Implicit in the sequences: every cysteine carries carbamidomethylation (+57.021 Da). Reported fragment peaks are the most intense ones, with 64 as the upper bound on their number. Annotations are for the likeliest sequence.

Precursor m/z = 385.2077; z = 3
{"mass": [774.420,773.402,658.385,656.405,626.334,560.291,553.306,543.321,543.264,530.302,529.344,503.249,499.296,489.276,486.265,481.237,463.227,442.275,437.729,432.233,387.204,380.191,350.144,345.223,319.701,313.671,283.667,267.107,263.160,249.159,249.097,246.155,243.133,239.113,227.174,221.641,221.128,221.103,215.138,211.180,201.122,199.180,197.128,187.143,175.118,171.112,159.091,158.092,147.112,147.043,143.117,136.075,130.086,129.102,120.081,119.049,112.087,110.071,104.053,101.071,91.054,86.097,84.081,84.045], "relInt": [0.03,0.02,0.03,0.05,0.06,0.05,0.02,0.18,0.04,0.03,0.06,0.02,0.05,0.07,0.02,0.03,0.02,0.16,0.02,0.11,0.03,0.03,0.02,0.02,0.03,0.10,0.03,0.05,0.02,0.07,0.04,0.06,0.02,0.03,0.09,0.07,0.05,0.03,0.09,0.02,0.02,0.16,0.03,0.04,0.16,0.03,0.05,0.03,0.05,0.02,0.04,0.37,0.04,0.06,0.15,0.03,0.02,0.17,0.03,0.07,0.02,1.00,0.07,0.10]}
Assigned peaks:
* 175.118 = y1+
* 246.155 = y2+
* 432.233 = y3+
* 560.291 = y4+
* 774.420 = y6+
* 243.133 = b2+
* 380.191 = b3+
* 481.237 = b4+
* 158.092 = y1-NH3+
* 543.264 = y4-NH3+
* 463.227 = b4-H2O+
* 215.138 = a2+
* 221.103 = int. HT-H2O
* 239.113 = int. HT
* 249.097 = int. EH-H2O
* 267.107 = int. EH
* 84.045 = imm(E-H2O)
* 86.097 = imm(L/I)
* 101.071 = imm(Q)
* 110.071 = imm(H)
* 112.087 = imm(R-NH3)
* 159.091 = imm(W)
Best match: IEHTLQWAR
How sure: about even, 50%
Other possibilities: IEHTIQWAR (about even, 50%)
The sequence fits with Ile and with Leu.
Observed mass: 1152.601 Da

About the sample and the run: Species: Sparus aurata. Recorded for this sample: material: skin mucus; treatment: repeated net-handling. Cleaved with trypsin. Spectra from Q Exactive.